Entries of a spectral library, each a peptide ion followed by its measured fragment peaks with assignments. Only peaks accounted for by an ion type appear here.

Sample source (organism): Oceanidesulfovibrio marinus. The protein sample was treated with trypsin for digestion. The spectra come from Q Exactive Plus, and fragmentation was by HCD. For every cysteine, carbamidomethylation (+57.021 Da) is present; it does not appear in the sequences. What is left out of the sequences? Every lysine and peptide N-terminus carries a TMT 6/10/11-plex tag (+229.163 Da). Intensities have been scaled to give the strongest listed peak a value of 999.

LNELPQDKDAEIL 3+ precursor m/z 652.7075
102.055 [98] Imm-E, 132.102 [176] y1, 187.071 [43] int(DA)
198.123 [25] int(PQ-CO), 201.086 [27] int(AE), 215.139 [59] int(EL-CO)
226.118 [152] int(PQ), 230.170 [248] intact tag, 243.134 [24] int(EL)
245.186 [291] y2, 315.258 [41] a1, 316.113 [61] int(DAE)
341.146 [77] int(PQD), 343.254 [116] b1, 457.297 [100] b2
473.294 [50] int(DK), 558.344 [95] a3, 586.339 [999] b3
629.348 [72] y9++, 659.356 [36] int(DKDA), 671.428 [90] a4
673.373 [91] int(KDAE), 698.913 [113] b8++, 699.422 [896] b4
756.427 [307] b9++, 791.945 [157] b10++, 813.431 [129] int(PQDKD)
847.958 [56] b11-NH3++, 856.467 [980] b11++, 884.467 [64] int(PQDKDA)
913.005 [38] b12++, 913.509 [57] b12++ isotope, 917.548 [26] y6
1032.578 [43] y7, 1039.560 [44] b7, 1257.686 [56] y9
How sure: confident

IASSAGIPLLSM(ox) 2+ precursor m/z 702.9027
102.055 [172] y1-CH4SO, 159.076 [32] int(AS), 166.053 [605] y1
183.149 [373] int(IP-CO), 189.087 [224] y2-CH4SO, 201.123 [81] int(LS)
211.144 [640] int(IP), 230.170 [281] intact tag, 235.074 [90] y2-H2O
253.085 [990] y2, 315.259 [40] a1, 324.228 [235] int(IPL)
343.254 [152] b1, 348.158 [120] y3-H2O, 366.169 [262] y3
411.261 [110] int(PLLS), 414.292 [80] b2, 415.251 [43] y4-CH4SO
473.328 [158] a3, 501.322 [66] b3, 512.308 [36] y5-CH4SO
558.297 [75] y5-H2O, 570.345 [49] b4-H2O, 576.306 [399] y5
588.356 [62] b4, 716.414 [942] b6, 801.502 [276] a7
829.498 [999] b7, 926.553 [52] b8, 1039.635 [190] b9
1152.716 [42] b10
How sure: confident

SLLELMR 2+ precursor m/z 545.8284
102.055 [69] Imm-E, 104.053 [302] Imm-M, 112.087 [47] Imm-R-NH3
157.109 [35] y1-H2O, 158.092 [141] y1-NH3, 175.119 [857] y1
230.170 [999] intact tag, 289.132 [213] y2-NH3, 289.207 [36] a1
306.159 [32] y2, 317.201 [97] b1, 402.216 [66] y3-NH3
402.292 [42] a2, 419.243 [268] y3, 430.285 [146] b2
536.822 [99] parent-H2O++, 543.370 [172] b3, 548.281 [35] y4
644.417 [41] a4, 661.367 [63] y5, 672.412 [579] b4
757.502 [36] a5, 774.454 [48] y6, 785.495 [381] b5
916.540 [91] b6
How sure: confident

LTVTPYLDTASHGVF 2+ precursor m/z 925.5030
110.071 [999] Imm-H, 120.081 [80] Imm-F, 136.076 [76] Imm-Y
195.087 [196] int(HG), 197.103 [76] int(SH-CO), 225.098 [96] int(SH)
230.170 [350] intact tag, 264.107 [35] int(SHG-H2O), 282.119 [122] int(SHG)
294.155 [124] int(HGV), 315.258 [119] a1, 343.253 [290] b1
381.187 [89] int(SHGV), 444.301 [168] b2, 459.234 [317] y4
489.233 [79] int(PYLD), 543.370 [206] b3, 546.266 [133] y5
617.302 [29] y6, 644.417 [462] b4, 718.351 [77] y7
755.908 [190] b12-H2O++, 764.912 [119] b12++, 784.419 [81] b13-H2O++
793.424 [698] b13++, 833.952 [36] b14-H2O++, 842.958 [347] b14++
904.537 [137] b6, 916.494 [90] parent-H2O++, 1017.618 [92] b7
1132.645 [175] b8, 1206.576 [75] y11, 1233.698 [64] b9
1286.710 [46] b10-H2O, 1304.725 [133] b10, 1373.751 [118] b11-H2O
1391.761 [187] b11, 1507.737 [33] y14
How sure: confident